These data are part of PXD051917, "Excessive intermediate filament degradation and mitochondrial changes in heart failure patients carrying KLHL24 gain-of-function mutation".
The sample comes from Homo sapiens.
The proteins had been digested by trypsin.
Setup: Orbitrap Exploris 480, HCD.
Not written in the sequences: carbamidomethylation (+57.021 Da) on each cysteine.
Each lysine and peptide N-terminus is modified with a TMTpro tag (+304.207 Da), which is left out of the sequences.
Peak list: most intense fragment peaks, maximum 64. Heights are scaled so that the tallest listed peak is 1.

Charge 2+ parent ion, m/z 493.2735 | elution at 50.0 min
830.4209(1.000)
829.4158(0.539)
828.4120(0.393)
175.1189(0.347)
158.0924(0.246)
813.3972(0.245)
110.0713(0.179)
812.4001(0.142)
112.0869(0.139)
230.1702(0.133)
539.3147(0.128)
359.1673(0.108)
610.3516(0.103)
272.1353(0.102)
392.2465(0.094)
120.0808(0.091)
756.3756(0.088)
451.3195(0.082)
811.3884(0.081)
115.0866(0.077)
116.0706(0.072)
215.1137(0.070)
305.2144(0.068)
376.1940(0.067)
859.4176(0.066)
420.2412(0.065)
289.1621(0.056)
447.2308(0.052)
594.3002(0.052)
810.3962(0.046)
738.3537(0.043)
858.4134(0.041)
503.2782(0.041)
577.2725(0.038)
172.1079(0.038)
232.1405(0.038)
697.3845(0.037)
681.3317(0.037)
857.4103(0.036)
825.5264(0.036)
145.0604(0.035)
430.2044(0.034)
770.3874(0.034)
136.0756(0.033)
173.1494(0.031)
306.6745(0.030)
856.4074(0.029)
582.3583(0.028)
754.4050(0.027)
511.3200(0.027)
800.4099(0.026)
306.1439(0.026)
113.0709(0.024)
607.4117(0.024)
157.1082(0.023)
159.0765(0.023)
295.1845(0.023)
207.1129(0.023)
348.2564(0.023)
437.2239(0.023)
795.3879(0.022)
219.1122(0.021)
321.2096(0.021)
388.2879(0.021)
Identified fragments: {"175.1189": "y1", "158.0924": "y1-NH3", "112.0869": "imm R-NH3", "539.3147": "b2", "359.1673": "y4-NH3", "610.3516": "b3", "272.1353": "y3-NH3", "392.2465": "b1", "120.0808": "imm F", "215.1137": "y2-NH3", "305.2144": "tag ion", "376.1940": "y4", "289.1621": "y3", "447.2308": "y5", "594.3002": "y6", "577.2725": "y6-NH3", "232.1405": "y2", "697.3845": "b4", "430.2044": "y5-NH3", "582.3583": "a3", "754.4050": "b5", "511.3200": "a2", "306.1439": "internal-FAS", "157.1082": "y1-H2O"}
Best match: SFASGGR
Estimated confidence: firm, 99%
Other candidates: n/a
Calculated monoisotopic mass: 984.5313 Da
Precursor error: +1.1 ppm
Order not fixed by the main ion series: none